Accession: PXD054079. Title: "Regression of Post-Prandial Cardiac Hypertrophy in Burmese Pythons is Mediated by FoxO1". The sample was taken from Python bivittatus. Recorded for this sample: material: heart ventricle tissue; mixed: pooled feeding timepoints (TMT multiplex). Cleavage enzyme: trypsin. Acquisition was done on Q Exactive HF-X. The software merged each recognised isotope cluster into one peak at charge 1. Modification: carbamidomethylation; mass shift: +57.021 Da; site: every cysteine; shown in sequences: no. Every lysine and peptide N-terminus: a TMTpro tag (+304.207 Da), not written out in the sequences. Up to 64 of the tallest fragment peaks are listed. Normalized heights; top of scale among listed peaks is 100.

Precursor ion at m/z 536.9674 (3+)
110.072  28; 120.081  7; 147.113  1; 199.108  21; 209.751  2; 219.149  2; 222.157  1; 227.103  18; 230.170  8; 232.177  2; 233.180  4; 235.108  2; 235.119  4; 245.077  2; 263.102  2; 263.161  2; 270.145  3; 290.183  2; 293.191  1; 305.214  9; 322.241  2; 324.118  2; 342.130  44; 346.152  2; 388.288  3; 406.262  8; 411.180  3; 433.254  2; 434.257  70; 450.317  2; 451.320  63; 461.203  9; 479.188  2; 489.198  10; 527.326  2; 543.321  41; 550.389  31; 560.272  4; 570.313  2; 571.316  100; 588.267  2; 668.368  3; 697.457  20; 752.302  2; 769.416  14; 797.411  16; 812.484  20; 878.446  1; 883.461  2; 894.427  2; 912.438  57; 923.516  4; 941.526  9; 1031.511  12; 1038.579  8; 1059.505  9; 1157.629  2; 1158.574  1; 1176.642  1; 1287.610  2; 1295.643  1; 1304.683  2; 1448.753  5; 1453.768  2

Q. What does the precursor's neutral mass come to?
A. That works out to 1607.880 Da: (m/z − 1.00728) × 3.

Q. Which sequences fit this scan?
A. {"EHPEDFVK": "firm, 99%"}

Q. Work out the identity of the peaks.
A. 110.07 imm(H), 120.08 imm(F), 199.11 internal PE-CO, 227.10 internal PE, 235.11 internal DF-CO, 235.12 internal HP, 245.08 internal ED, 263.10 internal DF, 305.21 intact tag, 324.12 internal PED-H2O, 342.13 internal PED, 406.26 a1, 434.26 b1, 451.32 y1, 479.19 internal HPED, 489.20 internal PEDF, 543.32 a2, 550.39 y2, 571.32 b2, 588.27 internal PEDFV, 668.37 b3, 697.46 y3, 769.42 a4, 797.41 b4, 812.48 y4, 894.43 b5-H2O, 912.44 b5, 923.52 y5-H2O, 941.53 y5, 1031.51 a6, 1038.58 y6, 1059.51 b6, 1157.63 y7-H2O, 1158.57 b7

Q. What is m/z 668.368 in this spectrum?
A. The peak at m/z 668.368 is assigned to b3, which represents the first 3 residues (EHP), charge 1+.

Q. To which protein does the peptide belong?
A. NADH dehydrogenase [ubiquinone] 1 subunit C2 (NDUFC2, A0A9F2RDT3), residues 89 to 96.